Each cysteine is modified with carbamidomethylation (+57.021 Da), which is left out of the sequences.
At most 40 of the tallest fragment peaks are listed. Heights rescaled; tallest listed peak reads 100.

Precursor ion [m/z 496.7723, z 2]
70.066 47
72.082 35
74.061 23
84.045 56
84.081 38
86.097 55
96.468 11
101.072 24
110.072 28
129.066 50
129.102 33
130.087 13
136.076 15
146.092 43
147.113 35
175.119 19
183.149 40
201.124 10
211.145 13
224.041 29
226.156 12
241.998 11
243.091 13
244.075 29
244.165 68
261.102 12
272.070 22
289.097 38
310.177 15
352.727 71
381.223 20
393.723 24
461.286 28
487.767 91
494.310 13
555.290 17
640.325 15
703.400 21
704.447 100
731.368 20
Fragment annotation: y1 +K (147.11); y2 +P (244.17); y3 +H (381.22); y4 +I (494.31); y6 +PI (704.45); y6^2+ (352.73); b2 +QC (289.10); y1-H2O (129.10); y1-NH3 (130.09); y2-H2O (226.16); b2-NH3 (272.07); b6-H2O (731.37); a1 (101.07); a2 (261.10); p-H2O^2+ (487.77); internal PI-CO (183.15); internal PI (211.15); internal PIIH (461.29); P immonium (70.07); Q-NH3 immonium (84.05); K-NH3 immonium (84.08); L/I immonium (86.10); H immonium (110.07)
Peptide candidates:
#1 QCPIIHPK	99%
Chemical formula: C44H73N13O11S
Precursor error: +2.7 ppm
Backbone bonds with an ion: 5 of 7
Neutral mass: 991.530 Da

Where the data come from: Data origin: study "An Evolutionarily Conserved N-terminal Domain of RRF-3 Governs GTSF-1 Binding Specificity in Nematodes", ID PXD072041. Species listed for the study: Caenorhabditis briggsae and Pristionchus pacificus. Experimental condition: material: whole animals (gravid adults); genotype: wild type; treatment: IgG control (rabbit IgG); time: adult; extract: immunoprecipitation. Protein digestion was performed with trypsin. MS instrument: Q Exactive Plus | fragmentation: HCD.